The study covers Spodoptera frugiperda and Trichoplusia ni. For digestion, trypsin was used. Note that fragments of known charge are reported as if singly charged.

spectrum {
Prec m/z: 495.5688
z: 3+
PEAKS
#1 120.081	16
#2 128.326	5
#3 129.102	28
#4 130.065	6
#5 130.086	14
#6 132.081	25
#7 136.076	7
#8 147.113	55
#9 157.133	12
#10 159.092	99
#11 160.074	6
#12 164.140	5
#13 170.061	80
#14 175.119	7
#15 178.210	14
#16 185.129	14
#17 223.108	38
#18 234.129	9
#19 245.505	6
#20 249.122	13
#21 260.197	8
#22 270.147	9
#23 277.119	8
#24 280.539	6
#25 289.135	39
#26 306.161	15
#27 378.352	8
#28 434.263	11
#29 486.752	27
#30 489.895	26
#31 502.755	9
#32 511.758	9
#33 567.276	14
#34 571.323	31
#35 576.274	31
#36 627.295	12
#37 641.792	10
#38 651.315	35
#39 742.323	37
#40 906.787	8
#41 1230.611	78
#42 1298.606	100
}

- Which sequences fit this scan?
  WFEENAHHSSIK
Confidence: 99%

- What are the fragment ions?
  m/z 120.081: imm(F)
m/z 129.102: y1-H2O+
m/z 130.086: y1-NH3+
m/z 147.113: y1+
m/z 159.092: imm(W)
m/z 249.122: int. FE-CO
m/z 260.197: y2+
m/z 277.119: int. FE
m/z 306.161: a2+
m/z 434.263: y4+
m/z 489.895: prec-NH3+++
m/z 502.755: y9-H2O++
m/z 511.758: y9++
m/z 567.276: y10-H2O++
m/z 571.323: y5+
m/z 576.274: y10++
m/z 1298.606: y11+

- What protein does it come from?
  Interleukin enhancer-binding factor 2 homolog (LOC118278802, A0A9R0E6X0, Spodoptera frugiperda), residues 218 to 229; it is shared, with other genes numbering 2.

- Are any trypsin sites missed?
  No site was missed.